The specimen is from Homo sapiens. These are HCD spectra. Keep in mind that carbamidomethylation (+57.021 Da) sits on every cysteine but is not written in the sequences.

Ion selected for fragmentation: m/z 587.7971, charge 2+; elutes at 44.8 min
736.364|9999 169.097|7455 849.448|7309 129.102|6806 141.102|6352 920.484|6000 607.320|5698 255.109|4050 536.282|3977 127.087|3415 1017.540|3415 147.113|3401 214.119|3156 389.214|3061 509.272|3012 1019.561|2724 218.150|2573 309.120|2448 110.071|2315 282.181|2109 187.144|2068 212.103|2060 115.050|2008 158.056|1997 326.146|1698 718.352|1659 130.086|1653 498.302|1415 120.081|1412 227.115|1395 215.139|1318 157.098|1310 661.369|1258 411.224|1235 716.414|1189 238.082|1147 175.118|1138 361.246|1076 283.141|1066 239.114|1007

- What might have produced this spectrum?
  [Carbamyl]-NPALEAFGNAK - firm

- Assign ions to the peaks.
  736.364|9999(y(7)) 169.097|7455(PA internal) 849.448|7309(y(8)) 129.102|6806(y(1)-H2O) 141.102|6352(PA-CO internal) 920.484|6000(y(9)) 607.320|5698(y(6)) 255.109|4050(b(2)) 536.282|3977(y(5)) 127.087|3415(unknown) 1017.540|3415(y(10)) 147.113|3401(y(1)) 214.119|3156(unknown) 389.214|3061(y(4)) 509.272|3012(y(10)++) 1019.561|2724(unknown) 218.150|2573(y(2)) 309.120|2448(b(3)-NH3) 110.071|2315(unknown) 282.181|2109(PAL internal) 187.144|2068(unknown) 212.103|2060(unknown) 115.050|2008(unknown) 158.056|1997(b(1)) 326.146|1698(b(3)) 718.352|1659(y(7)-H2O) 130.086|1653(y(1)-NH3) 498.302|1415(unknown) 120.081|1412(Imm-F) 227.115|1395(a(2)) 215.139|1318(unknown) 157.098|1310(unknown) 661.369|1258(unknown) 411.224|1235(PALE internal) 716.414|1189(unknown) 238.082|1147(b(2)-NH3) 175.118|1138(unknown) 361.246|1076(unknown) 283.141|1066(unknown) 239.114|1007(unknown)

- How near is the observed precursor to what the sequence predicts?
  Error in ppm: +1.5 (calculated m/z 587.7962).

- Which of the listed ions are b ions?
  b1, b2 and b3.

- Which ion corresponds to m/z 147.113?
  The ion at m/z 147.113 is y(1), corresponding to the last residue (K), charge 1+.

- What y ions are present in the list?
  y1, y2, y4, y5, y6, y7, y8, y9 and y10.